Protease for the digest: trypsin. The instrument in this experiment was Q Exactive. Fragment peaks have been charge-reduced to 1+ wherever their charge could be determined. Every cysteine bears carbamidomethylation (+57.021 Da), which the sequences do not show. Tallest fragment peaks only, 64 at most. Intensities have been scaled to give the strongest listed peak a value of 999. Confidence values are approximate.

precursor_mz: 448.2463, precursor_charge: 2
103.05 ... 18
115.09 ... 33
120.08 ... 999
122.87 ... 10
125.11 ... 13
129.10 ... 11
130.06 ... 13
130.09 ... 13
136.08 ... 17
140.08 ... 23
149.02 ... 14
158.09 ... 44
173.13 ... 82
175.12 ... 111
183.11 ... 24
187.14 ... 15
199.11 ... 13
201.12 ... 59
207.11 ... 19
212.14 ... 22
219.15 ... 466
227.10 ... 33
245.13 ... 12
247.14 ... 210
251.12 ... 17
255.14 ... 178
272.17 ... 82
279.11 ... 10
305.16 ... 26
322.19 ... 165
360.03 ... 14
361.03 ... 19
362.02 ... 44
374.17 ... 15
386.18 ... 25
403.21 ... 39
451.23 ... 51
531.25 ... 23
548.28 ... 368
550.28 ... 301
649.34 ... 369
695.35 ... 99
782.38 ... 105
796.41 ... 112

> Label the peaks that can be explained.
120.08 is imm. F; 158.09 is y1-NH3; 175.12 is y1; 219.15 is a2; 247.14 is b2; 251.12 is internal FM-CO; 255.14 is y2-NH3; 272.17 is y2; 279.11 is internal FM; 386.18 is y3-NH3; 403.21 is y3; 550.28 is y4; 649.34 is y5; 796.41 is y6

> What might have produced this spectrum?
{"VFVFMPR": "99%"}

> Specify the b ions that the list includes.
b2.